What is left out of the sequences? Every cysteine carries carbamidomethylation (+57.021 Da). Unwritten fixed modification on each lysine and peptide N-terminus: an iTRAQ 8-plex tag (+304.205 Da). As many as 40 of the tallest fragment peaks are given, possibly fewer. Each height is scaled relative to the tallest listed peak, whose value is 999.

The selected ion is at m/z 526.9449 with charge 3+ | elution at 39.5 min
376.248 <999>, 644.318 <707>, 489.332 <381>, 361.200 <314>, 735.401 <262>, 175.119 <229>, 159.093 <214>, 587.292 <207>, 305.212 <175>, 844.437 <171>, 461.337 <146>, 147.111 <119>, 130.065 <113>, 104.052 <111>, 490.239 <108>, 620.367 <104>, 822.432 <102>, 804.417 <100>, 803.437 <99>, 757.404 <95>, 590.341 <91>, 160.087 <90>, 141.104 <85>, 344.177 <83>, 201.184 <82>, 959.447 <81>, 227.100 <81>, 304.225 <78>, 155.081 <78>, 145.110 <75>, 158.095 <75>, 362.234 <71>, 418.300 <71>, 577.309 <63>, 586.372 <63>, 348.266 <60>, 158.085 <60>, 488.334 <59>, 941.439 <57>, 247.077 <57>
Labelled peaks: y1 +R 175.12, y2 +W 361.20, y3 +E 490.24, y4 +P 587.29, y5 +G 644.32, y6 +L 757.40, y7 +S 844.44, y8 +D 959.45, b1 +A 376.25, b2 +L 489.33, b3 +M 620.37, b4 +D 735.40, b5 +S 822.43, y1-17 158.10, y2-17 344.18, y8-18 941.44, b5-18 804.42, a2 461.34, int(GP) 155.08, int(PE) 227.10, int(MD) 247.08, imm. M 104.05, imm. W 159.09, cleaved tag 305.21
Interpretation: ALMDSLGPEWR (high, 99%)
Formula: C63[13C]7H111N18[15N]O20S
Protein match: Mitochondrial import receptor subunit TOM34 (Tomm34, Q9CYG7)
Residues: 131-141
Precursor neutral mass: 1577.813 Da

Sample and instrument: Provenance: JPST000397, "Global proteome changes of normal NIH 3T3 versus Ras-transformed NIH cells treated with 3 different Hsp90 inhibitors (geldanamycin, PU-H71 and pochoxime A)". The sample derives from Mus musculus. The enzyme used for digestion was trypsin. The data come from TripleTOF 5600.